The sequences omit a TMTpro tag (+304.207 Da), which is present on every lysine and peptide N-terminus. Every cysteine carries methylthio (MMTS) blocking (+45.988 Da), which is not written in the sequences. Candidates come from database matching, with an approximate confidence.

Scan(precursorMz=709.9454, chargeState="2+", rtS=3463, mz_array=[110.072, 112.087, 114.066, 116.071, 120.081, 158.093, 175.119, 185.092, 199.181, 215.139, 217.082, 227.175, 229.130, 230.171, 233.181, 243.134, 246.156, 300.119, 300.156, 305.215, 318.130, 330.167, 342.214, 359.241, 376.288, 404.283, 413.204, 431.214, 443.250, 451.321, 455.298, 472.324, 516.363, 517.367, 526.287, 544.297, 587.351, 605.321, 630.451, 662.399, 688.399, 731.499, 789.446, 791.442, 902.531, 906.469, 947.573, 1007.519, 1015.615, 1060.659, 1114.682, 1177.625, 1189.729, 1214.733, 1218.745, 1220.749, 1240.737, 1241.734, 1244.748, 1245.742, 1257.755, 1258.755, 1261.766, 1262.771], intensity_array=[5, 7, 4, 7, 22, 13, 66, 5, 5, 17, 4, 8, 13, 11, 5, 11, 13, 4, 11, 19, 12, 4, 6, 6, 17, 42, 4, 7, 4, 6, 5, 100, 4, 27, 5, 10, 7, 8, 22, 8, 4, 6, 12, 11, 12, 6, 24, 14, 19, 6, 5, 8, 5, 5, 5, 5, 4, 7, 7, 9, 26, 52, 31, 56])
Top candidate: VLITTDLLAR (high)
Monoisotopic mass: 1417.8829 Da; Mass error: -4.7 ppm; Explained intensity: 57%; Bond coverage: 9 of 9; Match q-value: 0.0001; Measured neutral mass: 1417.876 Da
Fragment annotation: 175.12 -> y1, 246.16 -> y2, 359.24 -> y3, 472.32 -> y4, 587.35 -> y5, 688.40 -> y6, 789.45 -> y7, 902.53 -> y8, 1015.62 -> y9, 404.28 -> b1, 517.37 -> b2, 630.45 -> b3, 731.50 -> b4, 947.57 -> b6, 1060.66 -> b7, 158.09 -> y1-NH3, 229.13 -> y2-NH3, 342.21 -> y3-NH3, 455.30 -> y4-NH3, 376.29 -> a1, 199.18 -> LI-CO internal, 215.14 -> IT internal, 217.08 -> TD internal, 227.18 -> LI internal, 300.12 -> TTD-H2O internal, 318.13 -> TTD internal, 330.17 -> TDL internal, 431.21 -> ITTD internal, 443.25 -> TDLL internal, 112.09 -> imm R-NH3, 305.22 -> whole tag

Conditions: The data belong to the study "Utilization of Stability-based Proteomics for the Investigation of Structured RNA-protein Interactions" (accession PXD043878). The sample under study is from Homo sapiens. The sample: strain: LNCaP; material: nuclear lysate. The protein sample was treated with trypsin for digestion. Mass spectrometer: Orbitrap Exploris 480. Fragmentation method: HCD.